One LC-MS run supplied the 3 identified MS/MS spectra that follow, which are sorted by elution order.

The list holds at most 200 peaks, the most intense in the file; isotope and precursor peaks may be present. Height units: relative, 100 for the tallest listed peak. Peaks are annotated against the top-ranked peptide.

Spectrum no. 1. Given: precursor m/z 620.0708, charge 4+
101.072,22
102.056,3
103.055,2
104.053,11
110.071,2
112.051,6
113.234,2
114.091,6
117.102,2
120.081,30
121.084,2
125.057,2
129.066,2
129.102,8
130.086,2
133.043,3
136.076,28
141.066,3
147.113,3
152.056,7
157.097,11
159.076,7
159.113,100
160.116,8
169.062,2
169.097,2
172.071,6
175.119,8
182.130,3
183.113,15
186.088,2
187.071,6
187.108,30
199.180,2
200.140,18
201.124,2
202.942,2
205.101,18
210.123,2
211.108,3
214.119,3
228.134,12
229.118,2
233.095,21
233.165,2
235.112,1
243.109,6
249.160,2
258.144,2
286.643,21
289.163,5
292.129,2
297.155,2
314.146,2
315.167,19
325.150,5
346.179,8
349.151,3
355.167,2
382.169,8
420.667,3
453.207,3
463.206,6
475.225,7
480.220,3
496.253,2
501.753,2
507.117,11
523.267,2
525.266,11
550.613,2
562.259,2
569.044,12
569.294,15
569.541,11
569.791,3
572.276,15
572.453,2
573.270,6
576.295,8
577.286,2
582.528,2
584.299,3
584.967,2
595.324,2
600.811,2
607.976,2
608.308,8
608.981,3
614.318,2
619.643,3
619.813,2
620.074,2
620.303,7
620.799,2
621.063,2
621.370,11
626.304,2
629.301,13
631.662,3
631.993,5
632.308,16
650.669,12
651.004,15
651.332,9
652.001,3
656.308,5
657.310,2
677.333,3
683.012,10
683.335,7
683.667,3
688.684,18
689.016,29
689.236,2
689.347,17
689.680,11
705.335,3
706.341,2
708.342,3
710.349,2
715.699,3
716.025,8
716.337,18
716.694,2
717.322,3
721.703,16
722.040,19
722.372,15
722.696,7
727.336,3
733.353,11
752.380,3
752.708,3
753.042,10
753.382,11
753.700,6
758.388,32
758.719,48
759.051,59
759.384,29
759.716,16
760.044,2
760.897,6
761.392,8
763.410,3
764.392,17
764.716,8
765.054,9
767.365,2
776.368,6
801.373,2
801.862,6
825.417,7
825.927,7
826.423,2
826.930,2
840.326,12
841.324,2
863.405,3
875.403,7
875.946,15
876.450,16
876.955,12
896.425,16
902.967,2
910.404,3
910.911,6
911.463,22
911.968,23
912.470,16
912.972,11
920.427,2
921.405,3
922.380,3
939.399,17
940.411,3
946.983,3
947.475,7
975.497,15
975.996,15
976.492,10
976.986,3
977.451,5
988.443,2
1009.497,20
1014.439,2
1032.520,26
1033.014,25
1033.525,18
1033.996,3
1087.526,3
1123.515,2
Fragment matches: y(1)+ at 175.119, y(3)+ at 463.206, y(4)+ at 576.295, y(5)+ at 705.335, y(6)+ at 776.368, y(9)+ at 1123.515, y(9)++ at 562.259, y(10)++ at 626.304, y(12)++ at 760.897, y(13)++ at 825.417, y(13)+++ at 550.613, y(14)++ at 875.946, y(14)+++ at 584.299, y(15)++ at 911.463, y(15)+++ at 607.976, y(16)++ at 946.983, y(16)+++ at 631.662, y(17)++ at 975.497, y(17)+++ at 650.669, y(18)++ at 1032.520, y(18)+++ at 688.684, y(19)+++ at 721.703, y(20)+++ at 764.392, b(2)+ at 187.108, b(3)+ at 315.167, y(12)-NH3++ at 752.380, y(15)-NH3++ at 902.967, b(2)-H2O+ at 169.097, b(3)-H2O+ at 297.155, b(8)-NH3+ at 710.349, b(15)-NH3++ at 761.392, a(2)+ at 159.113, precursor+++ at 826.423, int(NGA) at 243.109, int(NGAA) at 314.146, imm Q at 101.072, imm E at 102.056, imm C(cam) at 133.043, imm Y at 136.076, a(2)+ isotope at 160.116, y(16)+++ isotope at 631.993, y(17)+++ isotope at 651.004, y(18)+++ isotope at 689.016, y(18)+++ 2nd isotope at 689.347, y(18)+++ 3rd isotope at 689.680, y(5)+ isotope at 706.341, y(19)+++ isotope at 722.040, y(19)+++ 2nd isotope at 722.372, y(14)++ isotope at 876.450, y(14)++ 2nd isotope at 876.955, y(15)++ isotope at 911.968, y(15)++ 2nd isotope at 912.470, y(15)++ 3rd isotope at 912.972, y(17)++ isotope at 975.996, y(17)++ 2nd isotope at 976.492, y(17)++ 3rd isotope at 976.986, y(18)++ isotope at 1033.014
Assignment: SVQVNGAATELRKPSYAEIC(+57.02)QR
Assignment confidence: 0.99
Mods: carbamidomethylation on C20
Molecular formula: C104H173N33O35S
Calculated mass: 2476.2493 Da
Cleavages seen: 16 of 21
Order not shown by the fragments: S1-V2, L11-R12, P14-Y16, C20-Q21

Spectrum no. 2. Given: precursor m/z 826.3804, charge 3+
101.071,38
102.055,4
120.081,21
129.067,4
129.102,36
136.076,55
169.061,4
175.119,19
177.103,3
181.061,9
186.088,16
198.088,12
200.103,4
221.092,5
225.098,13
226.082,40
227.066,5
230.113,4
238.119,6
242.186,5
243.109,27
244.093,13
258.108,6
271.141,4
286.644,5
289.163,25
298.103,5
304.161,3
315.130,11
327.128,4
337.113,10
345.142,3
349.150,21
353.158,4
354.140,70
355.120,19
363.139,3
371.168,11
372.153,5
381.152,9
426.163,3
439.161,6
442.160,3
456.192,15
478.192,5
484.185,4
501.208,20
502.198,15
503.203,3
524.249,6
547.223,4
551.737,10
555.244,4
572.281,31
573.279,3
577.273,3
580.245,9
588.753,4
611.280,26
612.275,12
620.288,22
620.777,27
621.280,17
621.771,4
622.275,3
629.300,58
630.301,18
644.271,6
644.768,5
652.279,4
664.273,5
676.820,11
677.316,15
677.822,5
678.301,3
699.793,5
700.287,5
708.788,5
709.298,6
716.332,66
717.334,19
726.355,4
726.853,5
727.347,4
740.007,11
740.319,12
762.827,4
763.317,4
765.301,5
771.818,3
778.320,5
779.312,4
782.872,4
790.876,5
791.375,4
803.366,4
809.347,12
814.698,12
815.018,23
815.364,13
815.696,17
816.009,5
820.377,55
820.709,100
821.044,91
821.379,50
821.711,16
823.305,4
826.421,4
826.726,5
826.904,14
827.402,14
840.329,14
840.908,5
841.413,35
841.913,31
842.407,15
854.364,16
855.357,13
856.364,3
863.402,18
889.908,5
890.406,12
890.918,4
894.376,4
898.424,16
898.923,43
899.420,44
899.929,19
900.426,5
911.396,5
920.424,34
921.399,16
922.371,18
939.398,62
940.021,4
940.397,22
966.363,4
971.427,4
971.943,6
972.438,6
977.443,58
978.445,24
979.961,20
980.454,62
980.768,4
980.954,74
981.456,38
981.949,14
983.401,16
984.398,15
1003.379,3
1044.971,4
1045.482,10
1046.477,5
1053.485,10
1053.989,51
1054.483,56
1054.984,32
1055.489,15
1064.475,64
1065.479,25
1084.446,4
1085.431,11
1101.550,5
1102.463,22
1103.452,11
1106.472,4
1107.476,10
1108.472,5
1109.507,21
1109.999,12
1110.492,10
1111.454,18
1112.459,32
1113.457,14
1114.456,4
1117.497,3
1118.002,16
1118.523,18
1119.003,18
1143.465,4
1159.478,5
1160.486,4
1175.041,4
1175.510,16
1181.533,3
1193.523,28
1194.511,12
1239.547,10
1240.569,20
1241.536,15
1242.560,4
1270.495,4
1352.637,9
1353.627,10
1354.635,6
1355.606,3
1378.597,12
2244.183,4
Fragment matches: y(1)+ at 175.119, y(2)+ at 304.161, y(4)+ at 524.249, y(5)+ at 611.280, y(6)+ at 740.319, y(7)+ at 854.364, y(8)+ at 983.401, y(9)+ at 1112.459, y(10)+ at 1240.569, y(10)++ at 620.777, y(11)+ at 1353.627, y(11)++ at 677.316, y(12)++ at 726.853, y(13)++ at 790.876, y(14)++ at 841.413, y(15)++ at 898.923, y(16)++ at 980.454, y(17)++ at 1053.989, y(18)++ at 1118.002, y(19)++ at 1175.041, b(2)+ at 243.109, b(3)+ at 371.168, b(16)++ at 977.443, y(8)-NH3+ at 966.363, y(10)-NH3++ at 612.275, y(15)-H2O++ at 889.908, y(15)-NH3++ at 890.406, y(16)-H2O++ at 971.427, y(16)-NH3++ at 971.943, y(17)-H2O++ at 1044.971, y(17)-NH3++ at 1045.482, y(18)-NH3++ at 1109.507, b(2)-H2O+ at 225.098, b(2)-NH3+ at 226.082, b(3)-H2O+ at 353.158, b(3)-NH3+ at 354.140, b(4)-NH3+ at 501.208, b(5)-NH3+ at 664.273, b(6)-H2O+ at 778.320, b(6)-NH3+ at 779.312, b(9)-H2O+ at 1106.472, b(9)-NH3+ at 1107.476, a(1)+ at 101.071, precursor-H2O+++ at 820.377, precursor-NH3+++ at 820.709, int(GY) at 221.092, int(TQ) at 230.113, int(IK) at 242.186, int(EN) at 244.093, int(DTQ-H2O) at 327.128, int(DTQ) at 345.142, imm E at 102.055, imm F at 120.081, imm Y at 136.076, y(10)++ isotope at 621.280, y(11)++ isotope at 677.822, y(13)++ isotope at 791.375, precursor-NH3+++ isotope at 821.044, precursor-NH3+++ 2nd isotope at 821.379, precursor-NH3+++ 3rd isotope at 821.711, y(14)++ isotope at 841.913, y(15)++ isotope at 899.420, y(15)++ 2nd isotope at 899.929, y(15)++ 3rd isotope at 900.426, y(16)-NH3++ isotope at 972.438, y(16)++ isotope at 980.954, y(16)++ 2nd isotope at 981.456, y(16)++ 3rd isotope at 981.949, y(8)+ isotope at 984.398, y(17)++ isotope at 1054.483, y(17)++ 2nd isotope at 1054.984, y(17)++ 3rd isotope at 1055.489, b(9)-NH3+ isotope at 1108.472, y(9)+ isotope at 1113.457, y(9)+ 2nd isotope at 1114.456, y(11)+ isotope at 1354.635
Assignment: QNQFYDTQVIKQ(+0.98)ENESGYER
Assignment confidence: 0.90
Runners-up: QNQFYDTQ(+0.98)VIKQENESGYER 0.10
Mods: deamidation on Q12
Molecular formula: C106H157N29O40
Calculated mass: 2476.1143 Da
Cleavages seen: 18 of 19
Order not shown by the fragments: G17-Y18

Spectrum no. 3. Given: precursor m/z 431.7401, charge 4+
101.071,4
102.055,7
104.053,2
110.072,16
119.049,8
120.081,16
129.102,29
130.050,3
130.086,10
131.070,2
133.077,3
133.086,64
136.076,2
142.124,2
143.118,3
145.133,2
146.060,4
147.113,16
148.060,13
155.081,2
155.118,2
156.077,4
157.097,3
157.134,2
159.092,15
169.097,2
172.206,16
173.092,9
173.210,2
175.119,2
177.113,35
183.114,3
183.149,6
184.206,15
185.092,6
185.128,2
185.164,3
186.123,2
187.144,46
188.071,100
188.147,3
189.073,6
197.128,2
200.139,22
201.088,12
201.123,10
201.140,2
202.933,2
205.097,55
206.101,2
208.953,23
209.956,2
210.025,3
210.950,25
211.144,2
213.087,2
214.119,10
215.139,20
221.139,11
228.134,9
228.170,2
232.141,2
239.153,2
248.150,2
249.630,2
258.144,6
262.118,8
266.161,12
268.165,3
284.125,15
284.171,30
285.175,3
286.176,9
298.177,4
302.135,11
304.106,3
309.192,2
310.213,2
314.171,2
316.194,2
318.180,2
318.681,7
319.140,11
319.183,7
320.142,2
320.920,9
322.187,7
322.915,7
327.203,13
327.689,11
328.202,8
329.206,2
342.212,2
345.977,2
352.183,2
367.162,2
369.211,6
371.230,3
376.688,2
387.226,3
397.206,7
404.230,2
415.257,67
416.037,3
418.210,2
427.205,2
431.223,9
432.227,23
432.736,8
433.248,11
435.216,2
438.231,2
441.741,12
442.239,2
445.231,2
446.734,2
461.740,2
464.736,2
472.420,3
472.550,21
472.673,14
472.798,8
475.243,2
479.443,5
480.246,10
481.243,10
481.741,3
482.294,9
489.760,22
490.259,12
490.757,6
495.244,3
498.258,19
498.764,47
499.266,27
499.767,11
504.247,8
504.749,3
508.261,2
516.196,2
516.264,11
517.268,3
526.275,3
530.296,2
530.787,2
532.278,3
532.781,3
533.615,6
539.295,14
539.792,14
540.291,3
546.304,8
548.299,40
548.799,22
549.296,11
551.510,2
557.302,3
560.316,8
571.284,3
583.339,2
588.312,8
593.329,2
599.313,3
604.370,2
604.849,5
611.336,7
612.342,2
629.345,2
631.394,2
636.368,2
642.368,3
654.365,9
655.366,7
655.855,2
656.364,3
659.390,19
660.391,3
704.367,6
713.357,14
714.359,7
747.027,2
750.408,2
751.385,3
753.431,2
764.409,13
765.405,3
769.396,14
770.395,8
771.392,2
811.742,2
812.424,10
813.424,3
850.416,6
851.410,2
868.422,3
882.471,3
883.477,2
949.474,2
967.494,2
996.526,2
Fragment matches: y(1)+ at 147.113, y(2)+ at 284.171, y(5)+ at 654.365, y(5)++ at 327.689, y(6)+ at 769.396, y(7)+ at 882.471, y(7)++ at 441.741, y(8)+ at 996.526, y(8)++ at 498.764, y(9)++ at 548.299, y(10)++ at 604.849, b(2)+ at 215.139, b(3)+ at 286.176, b(5)+ at 516.264, b(6)+ at 629.345, y(1)-H2O+ at 129.102, y(1)-NH3+ at 130.086, y(2)-H2O+ at 266.161, y(5)-H2O+ at 636.368, y(5)-H2O++ at 318.681, y(6)-H2O+ at 751.385, y(6)-NH3++ at 376.688, y(8)-H2O++ at 489.760, y(9)-H2O++ at 539.295, y(9)-NH3++ at 539.792, b(2)-H2O+ at 197.128, b(3)-H2O+ at 268.165, b(4)-H2O+ at 397.206, b(5)-H2O+ at 498.258, b(6)-H2O+ at 611.336, a(2)+ at 187.144, int(AET-H2O) at 284.125, int(AET) at 302.135, int(LAE) at 314.171, int(LVN) at 327.203, int(VRDH) at 508.261, imm E at 102.055, imm H at 110.072, a(2)+ isotope at 188.147, y(2)+ isotope at 285.175, y(7)++ isotope at 442.239, y(8)-H2O++ isotope at 490.259, y(8)-H2O++ 2nd isotope at 490.757, y(8)++ isotope at 499.266, y(8)++ 2nd isotope at 499.767, b(5)+ isotope at 517.268, y(9)-NH3++ isotope at 540.291, y(9)++ isotope at 548.799, y(9)++ 2nd isotope at 549.296, b(6)-H2O+ isotope at 612.342, y(5)+ isotope at 655.366, y(5)+ 2nd isotope at 656.364, y(6)+ isotope at 770.395, y(6)+ 2nd isotope at 771.392, y(7)+ isotope at 883.477
Assignment: TLAETLVNLDVRDHK
Assignment confidence: 0.99
Mods: none
Molecular formula: C74H126N22O25
Calculated mass: 1722.9264 Da
Cleavages seen: 10 of 14
Order not shown by the fragments: T1-L2, E4-T5, V11-D13

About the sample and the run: Organism of origin: Homo sapiens. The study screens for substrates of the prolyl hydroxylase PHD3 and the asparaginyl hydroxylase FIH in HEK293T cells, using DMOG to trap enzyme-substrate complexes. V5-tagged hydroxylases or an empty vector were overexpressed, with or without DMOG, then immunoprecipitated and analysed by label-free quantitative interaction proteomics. Recorded for this sample: strain: HEK293T; medium: DMEM with 10% fetal calf serum and 2 mM glutamine; method: Q Exactive, HCD, label-free. Digestion: trypsin. Fragmentation type: HCD.